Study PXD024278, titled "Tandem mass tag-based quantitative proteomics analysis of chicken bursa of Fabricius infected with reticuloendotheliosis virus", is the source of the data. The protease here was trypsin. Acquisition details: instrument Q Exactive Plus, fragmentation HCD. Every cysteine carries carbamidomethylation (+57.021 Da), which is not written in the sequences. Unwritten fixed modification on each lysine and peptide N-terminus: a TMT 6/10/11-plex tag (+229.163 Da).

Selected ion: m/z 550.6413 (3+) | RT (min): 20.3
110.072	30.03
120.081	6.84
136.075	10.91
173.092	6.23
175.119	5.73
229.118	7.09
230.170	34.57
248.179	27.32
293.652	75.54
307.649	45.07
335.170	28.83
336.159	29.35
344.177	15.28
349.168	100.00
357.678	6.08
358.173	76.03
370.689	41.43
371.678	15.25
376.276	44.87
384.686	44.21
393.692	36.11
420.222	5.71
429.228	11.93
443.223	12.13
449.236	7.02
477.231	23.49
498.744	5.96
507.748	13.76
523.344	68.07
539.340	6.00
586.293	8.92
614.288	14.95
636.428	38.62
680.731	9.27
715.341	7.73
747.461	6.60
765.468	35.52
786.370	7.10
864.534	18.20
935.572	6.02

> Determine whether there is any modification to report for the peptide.
The answer is no.

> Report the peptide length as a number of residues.
10 residues long.

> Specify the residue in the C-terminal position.
Lysine, K.

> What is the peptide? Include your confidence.
SCHTAVELFK
Assignment confidence: very high

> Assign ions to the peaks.
110.07 is imm H, 120.08 is imm F, 173.09 is TA internal, 229.12 is VE internal, 230.17 is cleaved tag, 307.65 is b3++, 349.17 is b4-H2O++, 358.17 is b4++, 376.28 is y1, 384.69 is b5-H2O++, 393.69 is b5++, 443.22 is b6++, 449.24 is a2, 477.23 is b2, 498.74 is b7-H2O++, 507.75 is b7++, 523.34 is y2, 586.29 is a3, 614.29 is b3, 636.43 is y3, 715.34 is b4, 747.46 is y4-H2O, 765.47 is y4, 786.37 is b5, 864.53 is y5, 935.57 is y6

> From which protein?
Protein sel-1 homolog 1 (SEL1L, A0A8V0XTH6), residues 513 to 522.

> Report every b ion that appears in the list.
b2, b3, b4, b5, b6 and b7.

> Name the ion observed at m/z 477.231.
m/z 477.231 represents b2, namely the first 2 residues (SC), charge 1+.

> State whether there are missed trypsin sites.
Missed cleavages: none.